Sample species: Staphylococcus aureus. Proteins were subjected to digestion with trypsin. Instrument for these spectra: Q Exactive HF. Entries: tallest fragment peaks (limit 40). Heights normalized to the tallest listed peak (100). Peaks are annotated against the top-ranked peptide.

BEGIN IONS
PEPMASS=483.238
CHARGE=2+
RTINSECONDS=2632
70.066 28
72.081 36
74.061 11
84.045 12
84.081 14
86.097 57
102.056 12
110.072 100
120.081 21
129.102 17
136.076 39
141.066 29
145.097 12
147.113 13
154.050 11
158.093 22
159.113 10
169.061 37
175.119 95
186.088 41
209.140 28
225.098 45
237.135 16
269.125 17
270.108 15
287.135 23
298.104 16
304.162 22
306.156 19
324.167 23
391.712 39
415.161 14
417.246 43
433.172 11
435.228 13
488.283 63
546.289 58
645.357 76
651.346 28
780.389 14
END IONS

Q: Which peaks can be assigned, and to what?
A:
175.12 y1+ +R
304.16 y2+ +E
417.25 y3+ +I
488.28 y4+ +A
651.35 y5+ +Y
780.39 y6+ +E
186.09 b2+ +AN
169.06 b2-NH3+
298.10 b3-NH3+
158.09 a2+
287.14 a3+
84.05 imm(E-H2O)
86.10 imm(L/I)
102.06 imm(E)
136.08 imm(Y)

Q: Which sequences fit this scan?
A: ANEYAIER
Match confidence: secure

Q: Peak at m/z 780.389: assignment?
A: The ion observed at m/z 780.389 is y6+. It represents the last 6 residues (EYAIER), charge 1+.

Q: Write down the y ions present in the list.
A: y1, y2, y3, y4, y5 and y6.

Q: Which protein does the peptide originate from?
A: Molybdopterin synthase catalytic subunit (moaE, P65400), residues 107 to 114.